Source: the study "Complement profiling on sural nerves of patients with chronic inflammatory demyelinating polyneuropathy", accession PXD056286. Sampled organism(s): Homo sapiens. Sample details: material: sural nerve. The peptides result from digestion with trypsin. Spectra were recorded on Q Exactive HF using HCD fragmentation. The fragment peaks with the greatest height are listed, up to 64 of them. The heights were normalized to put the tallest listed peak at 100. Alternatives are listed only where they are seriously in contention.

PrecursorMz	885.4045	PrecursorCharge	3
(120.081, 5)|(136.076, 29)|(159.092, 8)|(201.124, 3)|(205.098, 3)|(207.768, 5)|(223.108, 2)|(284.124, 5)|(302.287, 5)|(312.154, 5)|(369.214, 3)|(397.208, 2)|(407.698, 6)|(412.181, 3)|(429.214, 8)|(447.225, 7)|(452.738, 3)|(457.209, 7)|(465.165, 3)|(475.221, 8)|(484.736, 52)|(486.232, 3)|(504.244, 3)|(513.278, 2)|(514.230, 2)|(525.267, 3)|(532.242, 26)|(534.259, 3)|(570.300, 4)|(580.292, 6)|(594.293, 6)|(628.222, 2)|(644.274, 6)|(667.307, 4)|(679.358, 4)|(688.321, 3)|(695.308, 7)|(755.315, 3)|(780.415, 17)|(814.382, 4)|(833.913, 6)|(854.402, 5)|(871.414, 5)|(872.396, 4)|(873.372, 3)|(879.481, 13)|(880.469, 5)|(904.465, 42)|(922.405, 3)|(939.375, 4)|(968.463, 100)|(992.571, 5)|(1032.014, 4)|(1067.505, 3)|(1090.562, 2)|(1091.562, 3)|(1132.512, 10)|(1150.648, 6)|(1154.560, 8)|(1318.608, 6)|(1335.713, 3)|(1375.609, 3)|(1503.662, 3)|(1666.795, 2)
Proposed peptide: unidentified
Measured neutral mass: 2653.192 Da